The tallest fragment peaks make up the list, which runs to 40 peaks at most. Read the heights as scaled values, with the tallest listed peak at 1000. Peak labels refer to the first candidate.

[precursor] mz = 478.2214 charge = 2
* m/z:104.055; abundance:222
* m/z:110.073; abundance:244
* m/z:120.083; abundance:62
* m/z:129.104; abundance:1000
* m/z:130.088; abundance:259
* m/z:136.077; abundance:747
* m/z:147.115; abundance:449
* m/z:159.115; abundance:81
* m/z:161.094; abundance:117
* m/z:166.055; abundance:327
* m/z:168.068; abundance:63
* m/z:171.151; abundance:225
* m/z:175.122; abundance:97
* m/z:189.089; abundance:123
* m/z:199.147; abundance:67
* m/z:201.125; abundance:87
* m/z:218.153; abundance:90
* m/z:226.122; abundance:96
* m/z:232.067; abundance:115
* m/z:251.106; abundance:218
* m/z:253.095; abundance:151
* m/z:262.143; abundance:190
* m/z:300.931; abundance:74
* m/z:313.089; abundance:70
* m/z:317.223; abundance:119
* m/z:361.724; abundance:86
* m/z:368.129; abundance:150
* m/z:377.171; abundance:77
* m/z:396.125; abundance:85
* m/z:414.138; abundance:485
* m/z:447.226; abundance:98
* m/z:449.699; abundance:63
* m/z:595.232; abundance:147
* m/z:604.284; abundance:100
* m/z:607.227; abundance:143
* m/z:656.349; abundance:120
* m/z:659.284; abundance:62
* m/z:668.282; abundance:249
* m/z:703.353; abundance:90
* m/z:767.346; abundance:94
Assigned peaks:
104.055,immonium M
129.104,y1-H2O
130.088,y1-NH3
147.115,y1
161.094,a2
189.089,b2
201.125,y2-NH3
218.153,y2
604.284,y6-CH4SO
668.282,y6
703.353,y7-CH4SO
767.346,y7
Candidate peptides:
1. TSVGM[Oxidation]MDAK: tentative, 55%
2. TSVGMM[Oxidation]DAK: tentative, 45%
These differ only in where the modification sits.
Measured neutral mass: 954.428 Da

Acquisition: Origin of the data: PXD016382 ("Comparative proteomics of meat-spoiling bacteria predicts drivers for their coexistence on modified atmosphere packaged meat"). Sample conditions: material: bacterial cells; medium: meat simulation medium; time: exponential growth phase. The enzyme used for digestion was trypsin. Peptides were fragmented with HCD and the spectra were recorded on Q Exactive HF-X.